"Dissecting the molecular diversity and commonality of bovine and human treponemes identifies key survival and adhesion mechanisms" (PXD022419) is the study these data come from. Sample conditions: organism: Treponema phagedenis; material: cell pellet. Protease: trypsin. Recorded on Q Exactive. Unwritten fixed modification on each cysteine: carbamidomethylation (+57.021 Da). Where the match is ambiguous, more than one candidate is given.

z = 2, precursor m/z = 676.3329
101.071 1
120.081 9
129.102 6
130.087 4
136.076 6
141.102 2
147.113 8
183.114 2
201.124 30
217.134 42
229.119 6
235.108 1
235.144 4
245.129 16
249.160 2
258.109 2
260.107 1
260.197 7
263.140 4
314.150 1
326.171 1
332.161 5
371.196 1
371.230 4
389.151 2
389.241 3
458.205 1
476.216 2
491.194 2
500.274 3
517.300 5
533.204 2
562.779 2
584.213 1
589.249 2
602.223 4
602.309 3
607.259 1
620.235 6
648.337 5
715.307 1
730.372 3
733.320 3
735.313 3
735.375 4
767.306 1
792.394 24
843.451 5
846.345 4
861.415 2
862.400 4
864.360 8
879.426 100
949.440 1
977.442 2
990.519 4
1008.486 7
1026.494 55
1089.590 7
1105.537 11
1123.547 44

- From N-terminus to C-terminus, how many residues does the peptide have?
  Number of residues: 12.

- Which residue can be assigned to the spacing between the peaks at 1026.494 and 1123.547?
  Measured gap 97.053 versus residue mass 97.053: a match to proline (P).

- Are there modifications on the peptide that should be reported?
  No, there is none to report.

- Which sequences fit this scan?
  DLPFSGSMQEIK
Probability: 0.99
Other contenders: -

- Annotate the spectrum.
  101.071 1 Imm-Q
120.081 9 Imm-F
129.102 6 y1-H2O
130.087 4 y1-NH3
136.076 6 n/a
141.102 2 n/a
147.113 8 y1
183.114 2 n/a
201.124 30 a2
217.134 42 int. PF-CO
229.119 6 b2
235.108 1 int. FS
235.144 4 n/a
245.129 16 int. PF
249.160 2 n/a
258.109 2 int. QE
260.107 1 int. MQ
260.197 7 y2
263.140 4 n/a
314.150 1 int. PFS-H2O
326.171 1 b3
332.161 5 int. PFS
371.196 1 int. QEI
371.230 4 y3-H2O
389.151 2 int. MQE
389.241 3 y3
458.205 1 n/a
476.216 2 int. PFSGS
491.194 2 n/a
500.274 3 y4-NH3
517.300 5 y4
533.204 2 n/a
562.779 2 n/a
584.213 1 n/a
589.249 2 n/a
602.223 4 n/a
602.309 3 n/a
607.259 1 int. PFSGSM
620.235 6 n/a
648.337 5 y5
715.307 1 n/a
730.372 3 n/a
733.320 3 n/a
735.313 3 n/a
735.375 4 y6
767.306 1 n/a
792.394 24 y7
843.451 5 n/a
846.345 4 n/a
861.415 2 y8-H2O
862.400 4 y8-NH3
864.360 8 n/a
879.426 100 y8
949.440 1 n/a
977.442 2 n/a
990.519 4 n/a
1008.486 7 y9-H2O
1026.494 55 y9
1089.590 7 n/a
1105.537 11 y10-H2O
1123.547 44 y10
Likely co-fragmented peptide: YVVFLQGCPLR/2 at m/z 676.36, with b2 (263.14), y5 (602.31), y6 (730.37), y7 (843.45), y8 (990.52), y9 (1089.59)